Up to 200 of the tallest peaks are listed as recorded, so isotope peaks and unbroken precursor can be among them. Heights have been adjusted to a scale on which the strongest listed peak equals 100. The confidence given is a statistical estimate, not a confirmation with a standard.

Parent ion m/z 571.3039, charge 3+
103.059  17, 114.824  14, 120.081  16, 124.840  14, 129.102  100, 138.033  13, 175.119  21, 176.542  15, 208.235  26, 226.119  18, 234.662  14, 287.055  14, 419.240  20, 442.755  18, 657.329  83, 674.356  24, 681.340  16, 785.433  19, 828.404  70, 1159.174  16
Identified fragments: 175.119 -> y1; 419.240 -> y3; 681.340 -> y5; 828.404 -> y6; 657.329 -> b6; 785.433 -> b7; 442.755 -> b8++; 120.081 -> immonium F
Proposed sequence: TRANVDKVFFDLMR
Confidence: strong, 90%
Close rivals: none found
Modified residues: none | Chemical formula: C76H122N22O21S | Calculated mass: 1710.8876 Da | Mass error: +1.3 ppm | Share of listed intensity explained: 48% | Bonds covered: 6 of 13 | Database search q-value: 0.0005 | Precursor neutral mass: 1710.890 Da

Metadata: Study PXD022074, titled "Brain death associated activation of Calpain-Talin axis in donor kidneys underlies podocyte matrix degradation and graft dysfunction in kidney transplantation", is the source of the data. Sampled organism(s): Homo sapiens. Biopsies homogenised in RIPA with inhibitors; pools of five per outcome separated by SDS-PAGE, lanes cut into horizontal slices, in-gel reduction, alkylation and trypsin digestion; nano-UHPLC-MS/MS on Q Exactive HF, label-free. Peptides were produced with trypsin as the protease. The mass spectrometer was Q Exactive HF.